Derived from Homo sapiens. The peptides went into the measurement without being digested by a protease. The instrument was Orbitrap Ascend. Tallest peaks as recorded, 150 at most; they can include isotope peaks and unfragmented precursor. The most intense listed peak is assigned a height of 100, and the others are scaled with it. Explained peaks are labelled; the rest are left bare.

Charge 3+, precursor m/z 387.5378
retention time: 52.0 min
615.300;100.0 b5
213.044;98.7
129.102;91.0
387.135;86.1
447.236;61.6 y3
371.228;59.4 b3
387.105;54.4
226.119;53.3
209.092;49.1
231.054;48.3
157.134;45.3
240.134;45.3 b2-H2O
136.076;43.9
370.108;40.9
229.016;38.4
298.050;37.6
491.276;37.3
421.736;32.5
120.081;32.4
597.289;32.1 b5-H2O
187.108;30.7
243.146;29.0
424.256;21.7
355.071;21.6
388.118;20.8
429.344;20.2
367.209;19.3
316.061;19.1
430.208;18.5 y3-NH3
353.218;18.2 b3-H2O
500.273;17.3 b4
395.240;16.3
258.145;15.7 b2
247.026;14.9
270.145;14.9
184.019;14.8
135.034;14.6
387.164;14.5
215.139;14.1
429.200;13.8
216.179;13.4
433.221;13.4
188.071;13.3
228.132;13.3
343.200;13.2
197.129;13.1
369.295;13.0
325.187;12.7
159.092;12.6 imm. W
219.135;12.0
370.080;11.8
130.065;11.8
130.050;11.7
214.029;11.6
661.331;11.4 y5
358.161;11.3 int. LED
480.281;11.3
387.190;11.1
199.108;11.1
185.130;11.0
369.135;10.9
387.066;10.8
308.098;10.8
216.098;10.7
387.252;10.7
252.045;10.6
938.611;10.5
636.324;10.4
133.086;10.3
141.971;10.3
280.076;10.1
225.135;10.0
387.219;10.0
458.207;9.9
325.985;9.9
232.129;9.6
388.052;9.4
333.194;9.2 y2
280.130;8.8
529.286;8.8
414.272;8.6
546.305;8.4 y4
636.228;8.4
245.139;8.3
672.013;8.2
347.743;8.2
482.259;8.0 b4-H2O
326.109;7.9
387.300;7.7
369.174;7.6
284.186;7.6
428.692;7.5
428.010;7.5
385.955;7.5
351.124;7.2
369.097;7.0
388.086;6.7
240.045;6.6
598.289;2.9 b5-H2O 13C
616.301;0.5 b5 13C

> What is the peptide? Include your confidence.
KELEDVNKW
Assignment confidence: 99%